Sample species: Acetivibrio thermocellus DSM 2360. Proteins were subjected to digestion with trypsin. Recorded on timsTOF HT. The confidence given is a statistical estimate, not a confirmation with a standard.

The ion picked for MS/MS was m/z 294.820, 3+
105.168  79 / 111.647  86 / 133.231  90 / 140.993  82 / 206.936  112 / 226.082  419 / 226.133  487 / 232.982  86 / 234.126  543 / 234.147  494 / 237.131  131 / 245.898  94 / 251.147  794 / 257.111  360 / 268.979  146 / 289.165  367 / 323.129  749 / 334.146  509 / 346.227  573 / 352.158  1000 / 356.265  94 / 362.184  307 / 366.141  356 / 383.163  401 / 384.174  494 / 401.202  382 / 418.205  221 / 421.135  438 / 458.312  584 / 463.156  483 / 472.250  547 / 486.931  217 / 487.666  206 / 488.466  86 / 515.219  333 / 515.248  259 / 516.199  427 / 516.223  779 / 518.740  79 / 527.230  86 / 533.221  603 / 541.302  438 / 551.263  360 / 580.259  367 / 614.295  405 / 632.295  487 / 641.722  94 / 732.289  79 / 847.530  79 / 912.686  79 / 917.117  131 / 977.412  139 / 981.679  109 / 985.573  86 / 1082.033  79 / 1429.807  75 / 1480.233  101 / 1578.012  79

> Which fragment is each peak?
{"289.165": "y2 +NR", "418.205": "y3 +E", "533.221": "y4 +D", "632.295": "y5 +V", "251.147": "b2 +IH", "515.219": "y4-H2O", "516.199": "y4-NH3", "614.295": "y5-H2O", "352.158": "int(HVD)"}

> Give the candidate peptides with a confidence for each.
IHVDENR (very likely, 95%)

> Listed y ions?
y2, y3, y4 and y5.

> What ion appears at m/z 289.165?
That peak, m/z 289.165, is y2: the last 2 residues (NR), charge 1+.

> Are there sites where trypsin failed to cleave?
No site was missed.

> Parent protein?
Carbohydrate binding family 6 (Cthe_3012, A3DJS9), residues 83 to 89.